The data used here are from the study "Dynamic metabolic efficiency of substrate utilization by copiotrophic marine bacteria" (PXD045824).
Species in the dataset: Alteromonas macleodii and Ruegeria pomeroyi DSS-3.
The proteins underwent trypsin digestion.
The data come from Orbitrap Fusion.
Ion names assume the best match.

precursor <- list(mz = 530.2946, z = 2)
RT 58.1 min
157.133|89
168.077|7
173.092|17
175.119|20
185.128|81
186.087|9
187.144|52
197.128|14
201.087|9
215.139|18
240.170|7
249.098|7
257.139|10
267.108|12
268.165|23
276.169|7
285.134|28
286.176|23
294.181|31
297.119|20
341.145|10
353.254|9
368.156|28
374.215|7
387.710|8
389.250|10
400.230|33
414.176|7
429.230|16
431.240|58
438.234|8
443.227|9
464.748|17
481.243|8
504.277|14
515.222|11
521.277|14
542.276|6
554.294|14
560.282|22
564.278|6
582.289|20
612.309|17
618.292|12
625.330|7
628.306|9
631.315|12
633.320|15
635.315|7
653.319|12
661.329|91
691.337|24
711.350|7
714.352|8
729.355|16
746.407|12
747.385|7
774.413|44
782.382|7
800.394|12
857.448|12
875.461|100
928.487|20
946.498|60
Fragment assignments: y2 at 294.181 | y3 at 431.240 | y4 at 560.282 | y5 at 661.329 | y6 at 774.413 | y6++ at 387.710 | y7 at 875.461 | y7++ at 438.234 | y8 at 946.498 | b2 at 185.128 | b3 at 286.176 | y2-H2O at 276.169 | y4-H2O at 542.276 | y7-H2O at 857.448 | y7-H2O++ at 429.230 | y8-H2O at 928.487 | y8-H2O++ at 464.748 | b3-H2O at 268.165 | a2 at 157.133 | int. AT at 173.092 | int. TL-CO at 187.144 | int. TL-H2O at 197.128 | int. TL at 215.139 | int. EH-H2O at 249.098 | int. HF-CO at 257.139 | int. EH at 267.108 | int. HF at 285.134 | int. TEH at 368.156 | int. EHF at 414.176 | int. LTEH at 481.243 | int. TEHF at 515.222
Possible identities: {"IATLTEHFK": 0.99}
Modifications: none
Elemental formula: C49H78N12O14
Calculated monoisotopic mass: 1058.5760 Da
Precursor error: -1.3 ppm
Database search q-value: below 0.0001
Precursor neutral mass: 1058.575 Da